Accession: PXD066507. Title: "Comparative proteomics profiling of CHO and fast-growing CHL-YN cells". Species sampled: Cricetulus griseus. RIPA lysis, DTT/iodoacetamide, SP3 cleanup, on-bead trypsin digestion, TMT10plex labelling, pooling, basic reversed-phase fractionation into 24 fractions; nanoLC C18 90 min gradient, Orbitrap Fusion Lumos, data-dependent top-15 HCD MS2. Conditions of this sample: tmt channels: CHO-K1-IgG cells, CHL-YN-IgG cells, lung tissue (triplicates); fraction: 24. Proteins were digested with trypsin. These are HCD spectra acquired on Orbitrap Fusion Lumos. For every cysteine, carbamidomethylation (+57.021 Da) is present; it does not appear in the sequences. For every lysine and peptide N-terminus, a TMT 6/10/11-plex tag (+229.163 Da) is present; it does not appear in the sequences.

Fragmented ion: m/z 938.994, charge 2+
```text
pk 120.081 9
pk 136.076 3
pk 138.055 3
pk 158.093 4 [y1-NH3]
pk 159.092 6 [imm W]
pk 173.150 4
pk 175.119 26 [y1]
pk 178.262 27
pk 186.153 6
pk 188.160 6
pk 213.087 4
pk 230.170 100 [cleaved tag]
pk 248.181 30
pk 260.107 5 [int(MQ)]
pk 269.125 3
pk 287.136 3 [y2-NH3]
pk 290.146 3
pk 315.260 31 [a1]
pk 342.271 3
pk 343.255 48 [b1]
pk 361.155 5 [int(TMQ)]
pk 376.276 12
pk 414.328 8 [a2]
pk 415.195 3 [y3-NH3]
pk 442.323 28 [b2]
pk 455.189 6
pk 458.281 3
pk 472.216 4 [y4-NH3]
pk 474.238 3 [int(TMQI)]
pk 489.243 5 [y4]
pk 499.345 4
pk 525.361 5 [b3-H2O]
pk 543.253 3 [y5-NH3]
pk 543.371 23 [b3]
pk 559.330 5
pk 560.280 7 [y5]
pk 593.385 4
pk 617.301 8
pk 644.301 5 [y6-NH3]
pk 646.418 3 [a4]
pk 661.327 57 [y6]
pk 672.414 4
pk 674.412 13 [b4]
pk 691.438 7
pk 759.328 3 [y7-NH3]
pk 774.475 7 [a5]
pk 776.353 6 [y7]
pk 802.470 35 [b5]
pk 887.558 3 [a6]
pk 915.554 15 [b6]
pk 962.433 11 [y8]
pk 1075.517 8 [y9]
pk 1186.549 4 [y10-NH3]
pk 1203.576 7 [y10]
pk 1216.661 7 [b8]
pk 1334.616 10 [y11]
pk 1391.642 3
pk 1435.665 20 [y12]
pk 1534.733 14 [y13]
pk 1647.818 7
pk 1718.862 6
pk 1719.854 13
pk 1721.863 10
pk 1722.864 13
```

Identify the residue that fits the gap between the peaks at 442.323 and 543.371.
The residue mass of threonine (T) is 101.048, which matches the gap of 101.048.

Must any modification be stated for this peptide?
No modification to report.

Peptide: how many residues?
It has 14 residues.

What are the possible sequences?
LVTMQIWDTAGQER
ID confidence: very high

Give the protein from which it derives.
Ras-related protein Rab-7a (Rab7a, G3HID1), residues 56 to 69.